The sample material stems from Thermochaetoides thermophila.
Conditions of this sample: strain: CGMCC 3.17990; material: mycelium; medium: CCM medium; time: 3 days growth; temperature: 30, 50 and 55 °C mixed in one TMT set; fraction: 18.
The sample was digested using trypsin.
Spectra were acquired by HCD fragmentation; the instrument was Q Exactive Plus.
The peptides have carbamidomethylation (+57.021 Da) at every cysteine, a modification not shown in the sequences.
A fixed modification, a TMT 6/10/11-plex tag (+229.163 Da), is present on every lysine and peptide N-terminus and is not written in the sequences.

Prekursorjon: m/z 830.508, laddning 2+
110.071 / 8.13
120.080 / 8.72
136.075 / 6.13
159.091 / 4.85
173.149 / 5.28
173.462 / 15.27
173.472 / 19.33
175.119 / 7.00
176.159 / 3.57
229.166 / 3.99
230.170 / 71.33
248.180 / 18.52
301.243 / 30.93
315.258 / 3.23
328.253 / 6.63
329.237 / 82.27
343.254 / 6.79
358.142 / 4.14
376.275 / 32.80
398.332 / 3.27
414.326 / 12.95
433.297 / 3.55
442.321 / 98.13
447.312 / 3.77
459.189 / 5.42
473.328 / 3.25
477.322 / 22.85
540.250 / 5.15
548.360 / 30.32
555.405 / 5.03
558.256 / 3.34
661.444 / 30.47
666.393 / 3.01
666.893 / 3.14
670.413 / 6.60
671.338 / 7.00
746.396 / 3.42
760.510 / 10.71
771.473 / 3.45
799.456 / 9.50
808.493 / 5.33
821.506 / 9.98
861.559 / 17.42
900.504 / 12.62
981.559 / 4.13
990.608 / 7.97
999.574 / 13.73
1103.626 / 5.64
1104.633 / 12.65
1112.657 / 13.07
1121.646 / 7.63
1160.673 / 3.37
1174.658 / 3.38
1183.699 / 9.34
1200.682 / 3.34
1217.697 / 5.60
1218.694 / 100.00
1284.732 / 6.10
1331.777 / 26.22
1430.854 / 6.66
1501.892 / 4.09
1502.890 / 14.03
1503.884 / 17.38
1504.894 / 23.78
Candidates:
#1 VLPMETVLATK (0.99)
PTMs: only the fixed ones; Formula: C70[13C]8H136N14[15N]2O20S; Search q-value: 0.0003; Protein's organism: Chaetomium thermophilum; Neutral mass: 1659.001 Da
Labelled peaks: [(230.170, "whole tag"), (301.243, "a1"), (329.237, "b1"), (358.142, "int PME"), (376.275, "y1"), (414.326, "a2"), (442.321, "b2"), (459.189, "int PMET"), (477.322, "y2"), (548.360, "y3"), (558.256, "int PMETV"), (661.444, "y4"), (666.393, "y10^2"), (666.893, "y10^2+i"), (670.413, "b4"), (671.338, "int PMETVL"), (760.510, "y5"), (799.456, "b5"), (821.506, "p-18^2"), (861.559, "y6"), (900.504, "b6"), (981.559, "b7-18"), (990.608, "y7"), (999.574, "b7"), (1103.626, "y8-18"), (1112.657, "b8"), (1121.646, "y8"), (1183.699, "b9"), (1200.682, "y9-18"), (1218.694, "y9"), (1284.732, "b10"), (1331.777, "y10")]